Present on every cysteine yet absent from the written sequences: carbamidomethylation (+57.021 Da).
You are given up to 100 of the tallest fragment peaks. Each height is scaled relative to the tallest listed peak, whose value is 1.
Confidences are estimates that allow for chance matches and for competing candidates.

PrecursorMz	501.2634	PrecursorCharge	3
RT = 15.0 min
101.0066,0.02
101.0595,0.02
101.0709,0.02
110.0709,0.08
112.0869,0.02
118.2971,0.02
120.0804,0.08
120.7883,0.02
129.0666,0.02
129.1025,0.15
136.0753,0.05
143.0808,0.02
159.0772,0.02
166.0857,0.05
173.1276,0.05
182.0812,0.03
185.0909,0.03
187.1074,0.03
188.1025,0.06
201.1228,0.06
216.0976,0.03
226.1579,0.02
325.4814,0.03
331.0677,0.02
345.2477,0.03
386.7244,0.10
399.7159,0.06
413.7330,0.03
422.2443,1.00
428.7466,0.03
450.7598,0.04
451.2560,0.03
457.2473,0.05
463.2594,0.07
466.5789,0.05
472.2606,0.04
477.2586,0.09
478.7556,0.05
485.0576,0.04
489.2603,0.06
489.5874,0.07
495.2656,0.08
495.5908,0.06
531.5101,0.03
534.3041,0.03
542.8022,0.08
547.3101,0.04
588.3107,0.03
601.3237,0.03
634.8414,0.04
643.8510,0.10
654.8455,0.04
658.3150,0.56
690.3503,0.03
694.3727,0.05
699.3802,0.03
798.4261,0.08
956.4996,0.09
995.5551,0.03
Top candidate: NTTTKGTPERLHF, 0.99
Theoretical neutral mass: 1500.7685 Da; Error: -0.1 ppm; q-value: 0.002; Protein's organism: Homo sapiens; Observed mass: 1500.768 Da; Residues whose order the peaks leave open: G6-T7, P8-H12
What each peak is:
- y1, 166.0857
- y6, 798.4261
- y6 2+, 399.7159
- y8, 956.4996
- y8 2+, 478.7556
- y9 2+, 542.8022
- y11 2+, 643.8510
- y12 2+, 694.3727
- b2, 216.0976
- y11-H2O 2+, 634.8414
- a2, 188.1025
- p-H2O 3+, 495.2656
- p-NH3 3+, 495.5908
- imm H, 110.0709
- imm R-NH3, 112.0869
- imm F, 120.0804

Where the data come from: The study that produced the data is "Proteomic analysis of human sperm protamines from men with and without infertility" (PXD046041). Organism of origin: Homo sapiens. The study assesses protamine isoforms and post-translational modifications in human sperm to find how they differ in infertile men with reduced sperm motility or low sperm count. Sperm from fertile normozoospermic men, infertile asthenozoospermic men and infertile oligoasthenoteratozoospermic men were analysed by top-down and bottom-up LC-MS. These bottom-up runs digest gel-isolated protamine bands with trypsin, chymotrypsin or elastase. Experimental condition: material: sperm; extract: acid-extracted protamines, gel bands of protamine 1 and 2. Proteins were digested with chymotrypsin. Mass spectrometer: Orbitrap Fusion Lumos.